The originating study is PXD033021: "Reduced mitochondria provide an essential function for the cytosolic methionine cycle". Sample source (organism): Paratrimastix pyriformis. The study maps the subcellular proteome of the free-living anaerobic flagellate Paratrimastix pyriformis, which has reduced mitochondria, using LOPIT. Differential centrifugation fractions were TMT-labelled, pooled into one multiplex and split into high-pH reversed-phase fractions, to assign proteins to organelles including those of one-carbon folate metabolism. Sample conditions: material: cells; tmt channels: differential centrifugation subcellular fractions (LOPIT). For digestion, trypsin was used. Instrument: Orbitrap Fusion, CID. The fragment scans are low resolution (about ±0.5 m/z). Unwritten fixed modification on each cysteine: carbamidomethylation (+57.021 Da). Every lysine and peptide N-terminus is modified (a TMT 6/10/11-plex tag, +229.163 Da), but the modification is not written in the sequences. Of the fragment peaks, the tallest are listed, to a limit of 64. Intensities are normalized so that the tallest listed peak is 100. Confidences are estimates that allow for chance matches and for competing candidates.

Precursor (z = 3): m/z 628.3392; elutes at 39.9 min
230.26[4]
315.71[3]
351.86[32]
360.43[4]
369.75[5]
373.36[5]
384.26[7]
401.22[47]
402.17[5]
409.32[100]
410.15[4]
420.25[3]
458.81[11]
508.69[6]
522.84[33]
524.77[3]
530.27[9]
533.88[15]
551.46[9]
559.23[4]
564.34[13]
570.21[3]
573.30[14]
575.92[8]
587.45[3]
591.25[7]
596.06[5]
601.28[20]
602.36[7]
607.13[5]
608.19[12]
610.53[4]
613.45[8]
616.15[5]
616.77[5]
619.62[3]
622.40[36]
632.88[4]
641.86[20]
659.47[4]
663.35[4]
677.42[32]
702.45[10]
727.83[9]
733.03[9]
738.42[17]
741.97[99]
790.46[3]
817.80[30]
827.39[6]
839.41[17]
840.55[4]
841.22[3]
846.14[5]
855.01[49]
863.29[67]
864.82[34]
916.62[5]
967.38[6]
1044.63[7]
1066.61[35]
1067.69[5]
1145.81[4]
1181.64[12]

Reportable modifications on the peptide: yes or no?
Nope.

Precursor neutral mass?
1881.996 Da, from (m/z − 1.00728) × 3.

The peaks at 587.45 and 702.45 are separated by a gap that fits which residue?
Gap: 115.00 | Match: aspartate (D) | Residue mass: 115.03

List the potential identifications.
KDDVQTHAEPER, confident, 99%

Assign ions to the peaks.
y3 = 401.22, y4 = 530.27, y5 = 601.28, y6 = 738.42, y6 2+ = 369.75, y7 = 839.41, y7 2+ = 420.25, y8 = 967.38, y9 = 1066.61, y9 2+ = 533.88, y10 = 1181.64, y10 2+ = 591.25, b1 = 587.45, b2 = 702.45, b2 2+ = 351.86, b3 2+ = 409.32, b4 = 916.62, b4 2+ = 458.81, b5 = 1044.63, b5 2+ = 522.84, b6 = 1145.81, b6 2+ = 573.30, b7 2+ = 641.86, b8 2+ = 677.42, b9 2+ = 741.97, b10 2+ = 790.46, b11 2+ = 855.01, y3-NH3 = 384.26, b7-H2O 2+ = 632.88, b9-H2O 2+ = 733.03, b6-H2O 2+ or b11-H2O 3+ = 564.34, prec-H2O 3+ = 622.40, y3 isotope = 402.17, y5 isotope = 602.36, y7 isotope = 840.55, y9 isotope = 1067.69

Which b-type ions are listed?
b1, b2, b3, b4, b5, b6, b7, b8, b9, b10 and b11.

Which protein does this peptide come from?
UNC93-like protein MFSD11 (PAPYR_659, A0ABQ8UU54), residues 201 to 212.